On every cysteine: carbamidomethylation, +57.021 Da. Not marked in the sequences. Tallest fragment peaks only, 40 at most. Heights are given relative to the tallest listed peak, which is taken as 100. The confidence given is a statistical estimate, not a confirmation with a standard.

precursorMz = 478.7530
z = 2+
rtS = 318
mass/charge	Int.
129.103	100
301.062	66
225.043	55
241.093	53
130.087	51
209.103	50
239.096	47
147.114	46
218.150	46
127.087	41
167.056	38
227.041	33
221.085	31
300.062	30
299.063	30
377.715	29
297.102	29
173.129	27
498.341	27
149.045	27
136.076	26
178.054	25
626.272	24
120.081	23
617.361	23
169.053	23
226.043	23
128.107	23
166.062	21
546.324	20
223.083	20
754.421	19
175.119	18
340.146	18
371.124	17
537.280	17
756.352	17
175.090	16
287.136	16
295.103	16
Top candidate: AMHATNIAK (99%)
PTMs: none | Molecular formula: C40H69N13O12S | Error: +0.5 ppm | Matched intensity: 32%
Peak identities: {"y1-H2O": 129.103, "y1-NH3": 130.087, "y1": 147.114, "y2": 218.150, "y7^2+": 377.715, "b6": 626.272, "y6": 617.361, "y5": 546.324, "y7": 754.421, "b3": 340.146, "a2": 175.090, "internal ATN": 287.136}

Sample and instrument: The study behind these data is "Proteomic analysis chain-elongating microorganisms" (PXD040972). Sample conditions: organism: Clostridium kluyveri-dominated enrichment culture; material: cell pellet; medium: mineral medium. For digestion, trypsin was used. How were the spectra acquired? On Q Exactive, using HCD.